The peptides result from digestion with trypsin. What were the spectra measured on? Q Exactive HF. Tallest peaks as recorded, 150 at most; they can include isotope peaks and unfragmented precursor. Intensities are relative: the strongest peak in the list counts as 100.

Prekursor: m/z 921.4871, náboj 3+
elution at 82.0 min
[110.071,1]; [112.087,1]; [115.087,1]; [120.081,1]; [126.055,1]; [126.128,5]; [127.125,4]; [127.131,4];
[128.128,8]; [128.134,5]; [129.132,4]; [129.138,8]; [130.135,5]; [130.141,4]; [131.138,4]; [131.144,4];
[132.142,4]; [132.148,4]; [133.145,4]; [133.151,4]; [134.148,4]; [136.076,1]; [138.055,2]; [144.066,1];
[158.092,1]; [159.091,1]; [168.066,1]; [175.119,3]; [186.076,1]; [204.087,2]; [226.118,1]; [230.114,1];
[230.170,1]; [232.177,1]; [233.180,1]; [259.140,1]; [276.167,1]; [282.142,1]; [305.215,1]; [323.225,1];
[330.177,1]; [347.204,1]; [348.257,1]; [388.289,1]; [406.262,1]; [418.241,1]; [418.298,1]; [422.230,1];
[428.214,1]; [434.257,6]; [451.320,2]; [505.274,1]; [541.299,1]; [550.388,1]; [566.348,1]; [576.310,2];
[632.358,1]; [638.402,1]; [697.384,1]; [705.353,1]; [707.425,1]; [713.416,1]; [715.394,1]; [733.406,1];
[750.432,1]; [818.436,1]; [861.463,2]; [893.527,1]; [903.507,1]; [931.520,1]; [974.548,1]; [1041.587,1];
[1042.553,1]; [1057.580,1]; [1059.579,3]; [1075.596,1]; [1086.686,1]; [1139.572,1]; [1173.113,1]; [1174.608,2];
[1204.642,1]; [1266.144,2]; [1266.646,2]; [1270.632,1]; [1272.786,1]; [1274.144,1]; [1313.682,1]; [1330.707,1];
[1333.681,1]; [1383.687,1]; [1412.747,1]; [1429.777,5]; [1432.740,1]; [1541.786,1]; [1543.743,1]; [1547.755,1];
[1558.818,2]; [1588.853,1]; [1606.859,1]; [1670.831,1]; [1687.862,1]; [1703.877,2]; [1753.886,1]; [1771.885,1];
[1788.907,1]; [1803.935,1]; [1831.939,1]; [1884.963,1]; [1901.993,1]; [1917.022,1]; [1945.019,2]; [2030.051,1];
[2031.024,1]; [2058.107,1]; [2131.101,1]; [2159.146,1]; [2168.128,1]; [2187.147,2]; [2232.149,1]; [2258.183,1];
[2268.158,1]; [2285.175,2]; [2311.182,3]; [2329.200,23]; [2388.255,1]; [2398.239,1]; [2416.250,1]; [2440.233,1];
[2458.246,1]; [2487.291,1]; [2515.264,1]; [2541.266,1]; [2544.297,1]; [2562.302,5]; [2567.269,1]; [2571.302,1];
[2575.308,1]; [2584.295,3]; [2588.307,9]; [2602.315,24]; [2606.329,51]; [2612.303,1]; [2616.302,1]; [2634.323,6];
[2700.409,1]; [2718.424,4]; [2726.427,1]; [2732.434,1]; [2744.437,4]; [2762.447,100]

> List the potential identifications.
(tmtpro)-EPTTQITEEVRDQLLEASAATR (prob. 99%)

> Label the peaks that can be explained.
112.09 is Imm-R-NH3; 126.13 is reporter; 127.13 is reporter; 127.13 is reporter; 128.13 is reporter; 128.13 is reporter; 129.13 is reporter; 129.14 is reporter; 130.14 is reporter; 130.14 is reporter; 131.14 is reporter; 131.14 is reporter; 132.14 is reporter; 132.15 is reporter; 133.15 is reporter; 133.15 is reporter; 134.15 is reporter; 158.09 is y1-NH3; 175.12 is y1; 230.11 is ASA internal; 259.14 is y2-NH3; 276.17 is y2; 305.22 is whole tag; 330.18 is y3-NH3; 347.20 is y3; 406.26 is a1; 418.24 is y4; 428.21 is PTTQ internal; 434.26 is b1; 505.27 is y5; 541.30 is PTTQI internal; 576.31 is y6; 632.36 is b3; 705.35 is y7; 715.39 is y13++; 733.41 is b4; 818.44 is y8; 861.46 is b5; 931.52 is y9; 974.55 is b6; 1042.55 is y10-NH3; 1057.58 is b7-H2O; 1059.58 is y10; 1075.60 is b7; 1173.11 is b18++; 1174.61 is y11; 1204.64 is b8; 1313.68 is y12-NH3; 1330.71 is y12; 1333.68 is b9; 1412.75 is y13-NH3; 1429.78 is y13; 1432.74 is b10; 1541.79 is y14-NH3; 1558.82 is y14; 1588.85 is b11; 1670.83 is y15-NH3; 1687.86 is y15; 1703.88 is b12; 1771.89 is y16-NH3; 1788.91 is y16; 1803.94 is a13; 1831.94 is b13; 1884.96 is y17-NH3; 1901.99 is y17; 1917.02 is a14; 1945.02 is b14; 2030.05 is y18; 2058.11 is b15; 2131.10 is y19; 2159.15 is a16; 2187.15 is b16; 2232.15 is y20; 2258.18 is b17; 2311.18 is y21-H2O; 2329.20 is y21; 2388.26 is a19; 2398.24 is b19-H2O; 2416.25 is b19; 2487.29 is b20; 2571.30 is b21-NH3; 2762.45 is p

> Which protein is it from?
Inositol 1,4,5-trisphosphate-gated calcium channel ITPR1 (Itpr1, P29994), residues 1903 to 1924.

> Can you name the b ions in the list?
b1, b3, b4, b5, b6, b7, b8, b9, b10, b11, b12, b13, b14, b15, b16, b17, b18, b19 and b20.

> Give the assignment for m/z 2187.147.
m/z 2187.147: b16, the first 16 residues (EPTTQITEEVRDQLLE), charge 1+.

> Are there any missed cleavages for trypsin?
1 missed: after R11.